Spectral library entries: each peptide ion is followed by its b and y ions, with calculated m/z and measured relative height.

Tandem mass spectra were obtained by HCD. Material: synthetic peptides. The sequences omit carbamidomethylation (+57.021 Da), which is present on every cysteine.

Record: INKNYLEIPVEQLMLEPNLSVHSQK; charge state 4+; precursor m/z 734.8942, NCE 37
<pre>
* 147.113 -> 11 (y1)
* 228.134 -> 10 (b2)
* 275.171 -> 8 (y2)
* 356.229 -> 7 (b3)
* 362.203 -> 28 (y3)
* 438.235 -> 4 (b7^2)
* 456.749 -> 4 (y8^2)
* 470.272 -> 15 (b4)
* 499.262 -> 57 (y4)
* 499.269 -> 57 (y13^3)
* 505.275 -> 53 (y9^2)
* 598.331 -> 17 (y5)
* 633.336 -> 19 (b5)
* 685.363 -> 40 (y6)
* 746.420 -> 14 (b6)
* 798.447 -> 17 (y7)
* 812.430 -> 7 (y14^2)
* 843.450 -> 5 (b14^2)
* 875.462 -> 37 (b7)
* 912.490 -> 16 (y8)
* 988.546 -> 19 (b8)
* 1009.543 -> 100 (y9)
* 1138.585 -> 20 (y10)
* 1251.669 -> 17 (y11)
* 1382.710 -> 12 (y12)
* 1495.794 -> 4 (y13)
</pre>

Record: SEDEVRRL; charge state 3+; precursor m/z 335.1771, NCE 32
<pre>
* 132.102 -> 20 (y1)
* 217.082 -> 46 (b2)
* 272.190 -> 81 (y4^2)
* 288.203 -> 24 (y2)
* 336.711 -> 87 (y5^2)
* 394.225 -> 100 (y6^2)
* 458.746 -> 49 (y7^2)
</pre>

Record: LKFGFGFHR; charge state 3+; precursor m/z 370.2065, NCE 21
<pre>
* 156.593 -> 4 (y2^2)
* 175.119 -> 7 (y1)
* 230.127 -> 3 (y3^2)
* 242.186 -> 9 (b2)
* 258.638 -> 6 (y4^2)
* 312.178 -> 15 (y2)
* 332.172 -> 16 (y5^2)
* 360.682 -> 19 (y6^2)
* 389.255 -> 2 (b3)
* 434.217 -> 100 (y7^2)
* 459.246 -> 7 (y3)
* 498.264 -> 50 (y8^2)
* 516.268 -> 28 (y4)
* 593.345 -> 1 (b5)
* 650.366 -> 3 (b6)
* 663.336 -> 12 (y5)
* 720.358 -> 23 (y6)
* 867.426 -> 7 (y7)
</pre>

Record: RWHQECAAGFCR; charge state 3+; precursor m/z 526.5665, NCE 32
<pre>
* 175.119 -> 15 (y1)
* 240.627 -> 9 (b3^2)
* 304.656 -> 54 (b4^2)
* 335.150 -> 7 (y2)
* 343.188 -> 7 (b2)
* 369.178 -> 69 (b5^2)
* 449.193 -> 60 (b6^2)
* 480.247 -> 70 (b3)
* 482.218 -> 11 (y3)
* 484.711 -> 26 (b7^2)
* 520.230 -> 4 (b8^2)
* 539.240 -> 82 (y4)
* 608.305 -> 16 (b4)
* 610.277 -> 100 (y5)
* 681.314 -> 67 (y6)
* 737.348 -> 20 (b5)
* 841.344 -> 51 (y7)
* 968.416 -> 2 (b7)
* 970.387 -> 26 (y8)
* 1098.446 -> 3 (y9)
</pre>